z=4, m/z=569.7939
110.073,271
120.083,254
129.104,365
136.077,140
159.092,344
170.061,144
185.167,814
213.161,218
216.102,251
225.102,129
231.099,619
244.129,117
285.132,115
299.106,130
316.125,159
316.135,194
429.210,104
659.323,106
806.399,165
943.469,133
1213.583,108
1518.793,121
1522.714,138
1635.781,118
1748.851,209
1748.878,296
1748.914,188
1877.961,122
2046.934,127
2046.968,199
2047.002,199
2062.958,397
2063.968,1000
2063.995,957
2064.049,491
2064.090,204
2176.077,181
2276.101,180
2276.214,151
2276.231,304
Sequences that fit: {"VIWELLNHAQEHFGKDKPD": "90%"}
Molecular formula: C104H154N28O30; Calculated monoisotopic mass: 2275.1386 Da; Matched intensity: 44%; Taxon: Bos taurus; Measured neutral mass: 2275.146 Da; Order not shown by the fragments: V1-I2, W3-E4, N7-E11, F13-K17, P18-D19
Fragment ions:
2063.995 → y17
185.167 → a2
231.099 → y2
159.092 → imm W
1748.878 → y15
110.073 → imm H
120.083 → imm F
213.161 → b2
2046.968 → y17-NH3
806.399 → y7
1522.714 → y13
943.469 → y8
1635.781 → y14
244.129 → internal KD

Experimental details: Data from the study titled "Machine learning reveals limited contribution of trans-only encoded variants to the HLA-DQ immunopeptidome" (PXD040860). Sample: Homo sapiens. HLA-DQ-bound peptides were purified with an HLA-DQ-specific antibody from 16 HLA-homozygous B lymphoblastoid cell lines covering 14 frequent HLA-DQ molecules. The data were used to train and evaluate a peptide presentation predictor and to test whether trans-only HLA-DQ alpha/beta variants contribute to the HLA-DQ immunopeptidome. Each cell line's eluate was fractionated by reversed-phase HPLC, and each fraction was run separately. HLA-DQ affinity purification with SPVL3 antibody from cell pellets, acid elution, offline C18 RP-HPLC fractionation at pH 2 (2-min fractions), with iRT peptides added; nanoLC C18 gradient, TripleTOF 5600, positive mode IDA with CID. Recorded for this sample: run type: fraction series; strain: IHW09072; material: HLA-homozygous B lymphoblastoid cells; medium: RPMI with 15% fetal bovine serum and sodium pyruvate; extract: HLA-DQ-bound peptides (SPVL3 antibody affinity eluate); fraction: RP-HPLC fraction 23. No protease was used to prepare these peptides. Measured on TripleTOF 5600.